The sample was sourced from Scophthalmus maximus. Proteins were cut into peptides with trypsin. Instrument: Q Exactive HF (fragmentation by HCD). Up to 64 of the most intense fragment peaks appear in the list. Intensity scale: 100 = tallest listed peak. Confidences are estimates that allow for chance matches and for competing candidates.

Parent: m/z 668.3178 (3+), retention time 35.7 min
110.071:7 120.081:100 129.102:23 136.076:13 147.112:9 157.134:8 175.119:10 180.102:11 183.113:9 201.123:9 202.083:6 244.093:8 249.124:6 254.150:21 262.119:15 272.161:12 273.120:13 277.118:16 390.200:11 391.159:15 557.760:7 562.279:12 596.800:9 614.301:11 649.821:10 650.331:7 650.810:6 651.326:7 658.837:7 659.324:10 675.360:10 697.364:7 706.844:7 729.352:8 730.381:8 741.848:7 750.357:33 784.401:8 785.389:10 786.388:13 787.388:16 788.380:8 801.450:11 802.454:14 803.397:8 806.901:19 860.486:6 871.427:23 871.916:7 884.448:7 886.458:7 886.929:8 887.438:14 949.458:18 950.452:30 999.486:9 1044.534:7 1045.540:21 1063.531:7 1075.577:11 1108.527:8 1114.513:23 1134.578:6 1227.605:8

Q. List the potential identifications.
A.
- GGFELSNALDQSSGHLNEK 99%

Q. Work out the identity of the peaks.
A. 147.11: y1 | 390.20: y3 | 697.36: y6 | 784.40: y7 | 871.43: y8 | 999.49: y9 | 1114.51: y10 | 557.76: y10(2+) | 1227.61: y11 | 614.30: y11(2+) | 649.82: y12(2+) | 706.84: y13(2+) | 750.36: y14(2+) | 806.90: y15(2+) | 262.12: b3 | 391.16: b4 | 129.10: y1-18 | 183.11: int LS-18 | 201.12: int LS | 202.08: int SN | 244.09: int DQ | 249.12: int FE-28 | 273.12: int SNA | 277.12: int FE | 110.07: imm H | 120.08: imm F

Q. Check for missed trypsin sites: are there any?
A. No site was missed.

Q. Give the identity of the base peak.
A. The peak at m/z 120.081 is assigned to imm F, which represents the immonium ion of phenylalanine.